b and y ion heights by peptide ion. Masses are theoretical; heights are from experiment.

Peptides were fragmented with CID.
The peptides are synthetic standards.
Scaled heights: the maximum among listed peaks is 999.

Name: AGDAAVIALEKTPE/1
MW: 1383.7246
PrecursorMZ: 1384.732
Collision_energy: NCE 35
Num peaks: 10
485.235 10 b6
598.320 20 b7
669.357 60 b8
782.441 60 b9
787.420 10 y7
911.483 140 b10
1039.578 60 b11
1140.626 999 b12
1141.646 100 y11
1237.679 20 b13

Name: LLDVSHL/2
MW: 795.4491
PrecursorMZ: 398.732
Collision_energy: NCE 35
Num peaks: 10
227.175 330 b2
228.134 30 y4++
333.184 20 b6++
342.202 70 b3
356.193 50 y3
441.271 20 b4
455.261 60 y4
570.288 999 y5
665.362 10 b6
683.372 50 y6

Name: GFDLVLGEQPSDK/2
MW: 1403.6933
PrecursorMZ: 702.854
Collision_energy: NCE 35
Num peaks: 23
262.140 20 y2
320.124 70 b3
349.172 30 y3
433.208 110 b4
437.219 20 y8++
446.225 639 y4
486.753 110 y9++
532.277 300 b5
543.295 80 y10++
574.283 170 y5
600.809 70 y11++
645.361 619 b6
674.343 230 y12++
760.347 999 y7
831.425 220 b8
873.431 619 y8
959.483 589 b9
972.500 210 y9
1056.536 20 b10
1085.584 30 y10
1143.568 40 b11
1200.611 20 y11
1258.595 60 b12

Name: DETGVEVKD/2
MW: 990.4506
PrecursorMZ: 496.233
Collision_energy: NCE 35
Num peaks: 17
245.077 426 b2
245.629 40 y4++
262.140 400 y2
346.124 146 b3
361.208 200 y3
374.198 93 y7++
403.146 93 b4
429.714 160 b8++
438.719 53 y8++
490.251 186 y4
502.214 107 b5
589.319 107 y5
631.257 173 b6
646.341 360 y6
730.325 599 b7
747.388 999 y7
858.420 226 b8

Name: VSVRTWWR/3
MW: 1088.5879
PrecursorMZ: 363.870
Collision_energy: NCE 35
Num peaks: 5
187.108 90 b2
286.176 30 b3
402.717 50 y5++
452.251 609 y6++
495.767 999 y7++

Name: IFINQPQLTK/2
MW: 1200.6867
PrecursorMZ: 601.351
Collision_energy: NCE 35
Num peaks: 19
248.160 100 y2
261.160 539 b2
293.682 10 y5++
361.245 80 y3
374.244 120 b3
471.274 360 y8++
488.287 110 b4
489.303 40 y4
544.809 220 y9++
586.356 999 y5
616.345 220 b5
713.398 10 b6
714.414 210 y6
828.457 739 y7
841.457 50 b7
941.541 869 y8
954.541 100 b8
1055.588 50 b9
1088.610 40 y9

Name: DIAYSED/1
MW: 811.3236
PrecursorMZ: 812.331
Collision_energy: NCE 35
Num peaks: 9
263.087 20 y2
300.155 220 b3
350.119 70 y3
463.219 519 b4
513.183 480 y4
550.251 430 b5
584.220 450 y5
679.293 999 b6
697.304 40 y6

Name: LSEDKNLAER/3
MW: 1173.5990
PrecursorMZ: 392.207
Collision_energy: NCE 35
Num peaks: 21
175.119 30 y1
188.103 10 y3++
201.123 240 b2
244.645 20 y4++
301.666 20 y5++
304.162 150 y2
330.166 20 b3
344.169 20 b6++
365.714 40 y6++
375.199 400 y3
400.711 50 b7++
423.227 160 y7++
436.230 40 b8++
445.193 20 b4
487.749 709 y8++
488.283 749 y4
531.265 999 y9++
573.288 40 b5
602.326 20 y5
687.331 60 b6
800.415 10 b7

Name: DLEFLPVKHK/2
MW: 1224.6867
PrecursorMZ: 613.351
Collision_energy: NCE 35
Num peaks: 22
229.118 400 b2
284.172 589 y2
304.698 30 y5++
358.161 779 b3
361.240 20 y6++
412.267 210 y3
434.774 300 y7++
471.768 40 b8++
499.295 460 y8++
505.229 999 b4
511.335 50 y4
540.298 80 b9++
555.837 430 y9++
608.388 759 y5
618.313 200 b5
715.366 30 b6
721.472 879 y6
814.435 130 b7
868.540 999 y7
942.529 60 b8
997.583 390 y8
1079.588 40 b9

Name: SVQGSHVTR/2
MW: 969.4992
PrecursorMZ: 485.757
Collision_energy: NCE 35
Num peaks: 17
175.119 166 y1
187.108 229 b2
276.167 187 y2
315.166 104 b3
328.677 21 y6++
372.188 62 b4
375.235 229 y3
392.707 749 y7++
442.241 146 y8++
459.220 166 b5
512.294 208 y4
596.279 62 b6
599.326 146 y5
656.347 999 y6
695.347 104 b7
784.406 624 y7
796.395 83 b8

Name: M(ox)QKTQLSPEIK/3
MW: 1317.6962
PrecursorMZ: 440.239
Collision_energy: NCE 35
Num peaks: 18
243.650 143 y4++
260.197 856 y2
276.101 143 b2
287.166 143 y5++
317.155 143 b5++
373.697 214 b6++
404.196 285 b3
417.213 357 b7++
486.292 999 y4
522.308 642 y9++
530.261 999 b9++
573.324 642 y5
586.338 571 y10++
586.803 214 b10++
633.302 143 b5
686.408 285 y6
746.387 71 b6
833.419 143 b7